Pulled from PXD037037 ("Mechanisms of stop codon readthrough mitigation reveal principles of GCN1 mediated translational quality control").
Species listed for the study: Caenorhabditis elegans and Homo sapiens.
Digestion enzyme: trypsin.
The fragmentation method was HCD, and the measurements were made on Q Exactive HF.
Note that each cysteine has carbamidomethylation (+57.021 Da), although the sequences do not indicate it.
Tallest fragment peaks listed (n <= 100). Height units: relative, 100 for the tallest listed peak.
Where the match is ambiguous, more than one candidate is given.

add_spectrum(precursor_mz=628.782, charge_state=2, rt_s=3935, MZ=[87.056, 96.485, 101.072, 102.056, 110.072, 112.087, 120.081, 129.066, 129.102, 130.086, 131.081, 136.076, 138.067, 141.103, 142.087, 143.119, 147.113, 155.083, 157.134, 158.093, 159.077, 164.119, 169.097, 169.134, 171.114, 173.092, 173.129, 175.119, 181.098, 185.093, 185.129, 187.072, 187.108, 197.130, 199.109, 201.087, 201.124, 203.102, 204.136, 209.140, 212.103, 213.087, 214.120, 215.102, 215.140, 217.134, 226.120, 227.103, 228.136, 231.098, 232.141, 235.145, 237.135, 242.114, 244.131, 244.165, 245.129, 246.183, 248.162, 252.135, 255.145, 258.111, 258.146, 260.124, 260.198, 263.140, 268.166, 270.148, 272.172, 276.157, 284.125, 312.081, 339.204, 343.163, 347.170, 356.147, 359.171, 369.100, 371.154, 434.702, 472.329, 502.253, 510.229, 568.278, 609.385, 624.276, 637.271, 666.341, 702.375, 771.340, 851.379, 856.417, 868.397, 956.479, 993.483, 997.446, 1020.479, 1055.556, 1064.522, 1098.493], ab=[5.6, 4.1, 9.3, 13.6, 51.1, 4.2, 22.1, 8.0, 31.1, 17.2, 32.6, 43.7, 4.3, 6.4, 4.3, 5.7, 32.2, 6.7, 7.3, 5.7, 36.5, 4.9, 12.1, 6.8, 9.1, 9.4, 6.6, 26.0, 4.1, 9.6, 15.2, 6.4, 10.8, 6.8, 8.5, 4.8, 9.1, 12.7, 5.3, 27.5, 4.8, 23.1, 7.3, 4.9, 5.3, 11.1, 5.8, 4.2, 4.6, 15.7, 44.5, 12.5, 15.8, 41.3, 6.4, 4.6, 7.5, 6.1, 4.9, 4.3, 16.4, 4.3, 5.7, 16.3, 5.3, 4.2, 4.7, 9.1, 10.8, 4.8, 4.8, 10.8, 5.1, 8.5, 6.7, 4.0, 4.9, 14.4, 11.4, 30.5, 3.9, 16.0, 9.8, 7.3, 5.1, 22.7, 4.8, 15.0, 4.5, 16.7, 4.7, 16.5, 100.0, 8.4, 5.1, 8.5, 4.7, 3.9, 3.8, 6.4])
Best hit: SATEPFNYN[+0.9840]GR (very high, 99%)
Modified residues: deamidation on N9; Chemical formula: C54H77N15O20; Intensity explained: 42%; Cleavages seen: 9 of 10; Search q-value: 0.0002; Protein match: CX domain-containing protein (pqn-83, Q9U2K1); Protein positions: 161-171; Precursor neutral mass: 1255.549 Da
Fragment matches: {"y7": 868.397, "y2": 232.141, "immonium Y": 136.076, "b3-H2O": 242.114, "b2": 159.077, "a2": 131.081, "y7++": 434.702, "y1": 175.119, "y5": 624.276, "immonium F": 120.081, "y6": 771.340, "b3": 260.124, "immonium E": 102.056, "b4-H2O": 371.154, "y4": 510.229, "y8": 997.446, "y3": 347.170, "y9": 1098.493, "y1-NH3": 158.093, "immonium N": 87.056, "internal-PFN": 359.171, "y7-NH3": 851.379, "immonium R-NH3": 112.087}